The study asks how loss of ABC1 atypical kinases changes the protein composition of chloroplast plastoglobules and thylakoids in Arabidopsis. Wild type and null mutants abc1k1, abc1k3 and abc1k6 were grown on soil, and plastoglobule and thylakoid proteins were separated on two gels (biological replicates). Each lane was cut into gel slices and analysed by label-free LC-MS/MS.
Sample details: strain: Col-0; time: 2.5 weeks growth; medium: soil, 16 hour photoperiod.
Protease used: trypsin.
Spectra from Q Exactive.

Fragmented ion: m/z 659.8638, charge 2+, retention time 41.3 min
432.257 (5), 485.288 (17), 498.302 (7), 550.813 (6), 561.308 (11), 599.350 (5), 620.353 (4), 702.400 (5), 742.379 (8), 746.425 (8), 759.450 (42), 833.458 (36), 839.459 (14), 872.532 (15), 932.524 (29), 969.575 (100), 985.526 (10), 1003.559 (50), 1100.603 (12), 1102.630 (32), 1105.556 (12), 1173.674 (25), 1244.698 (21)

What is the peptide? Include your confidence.
AFMPIVVEAVSR
Assignment confidence: very strong
Next best: none found

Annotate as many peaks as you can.
y4+	432.257
y9++	485.288
y10++	550.813
y5+	561.308
y7+	759.450
y8+	872.532
y9+	969.575
y10+	1100.603

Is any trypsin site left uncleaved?
None present.

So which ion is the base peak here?
The signal at m/z 969.575 corresponds to y9+, namely the last 9 residues (PIVVEAVSR), charge 1+.

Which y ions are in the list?
y4, y5, y7, y8, y9 and y10.